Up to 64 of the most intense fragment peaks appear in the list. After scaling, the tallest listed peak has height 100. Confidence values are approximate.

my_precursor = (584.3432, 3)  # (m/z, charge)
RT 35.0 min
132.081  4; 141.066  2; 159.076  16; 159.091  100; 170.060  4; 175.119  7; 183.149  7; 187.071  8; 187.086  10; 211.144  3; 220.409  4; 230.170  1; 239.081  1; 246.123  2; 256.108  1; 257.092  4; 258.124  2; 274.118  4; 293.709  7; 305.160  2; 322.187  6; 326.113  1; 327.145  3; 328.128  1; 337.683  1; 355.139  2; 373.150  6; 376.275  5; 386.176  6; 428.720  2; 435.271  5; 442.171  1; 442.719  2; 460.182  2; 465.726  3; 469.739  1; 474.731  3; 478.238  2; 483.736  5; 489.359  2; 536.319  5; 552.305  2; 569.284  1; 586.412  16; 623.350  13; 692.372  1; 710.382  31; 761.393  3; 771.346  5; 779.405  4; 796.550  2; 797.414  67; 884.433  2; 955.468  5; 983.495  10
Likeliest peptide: [TMT6plex]-HSDSDLAPIPLK[TMT6plex]
Match confidence: 0.90
Chemical formula: C73[13C]8H133N17[15N]2O23; Calculated monoisotopic mass: 1750.0031 Da; Intensity explained: 14%
Fragment assignments:
| m/z | ion |
|---|---|
| 376.275 | y1 +K[TMT6plex] |
| 489.359 | y2 +L |
| 586.412 | y3 +P |
| 293.709 | y3^2 |
| 796.550 | y5 +PI |
| 569.284 | b3 +[TMT6plex]-HSD |
| 771.346 | b5 +SD |
| 386.176 | b5^2 |
| 884.433 | b6 +L |
| 442.719 | b6^2 |
| 955.468 | b7 +A |
| 478.238 | b7^2 |
| 230.170 | tag ion |

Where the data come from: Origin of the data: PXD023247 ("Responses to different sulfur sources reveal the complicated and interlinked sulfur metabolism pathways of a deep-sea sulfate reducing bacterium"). The sample was sourced from Oceanidesulfovibrio marinus. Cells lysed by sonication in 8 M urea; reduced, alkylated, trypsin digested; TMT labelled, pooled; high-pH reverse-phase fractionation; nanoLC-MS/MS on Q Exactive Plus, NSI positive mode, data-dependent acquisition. Sample details: run type: fraction series; strain: CS1; material: cells. Digestion was done with trypsin. Instrument: Q Exactive Plus (fragmentation by HCD).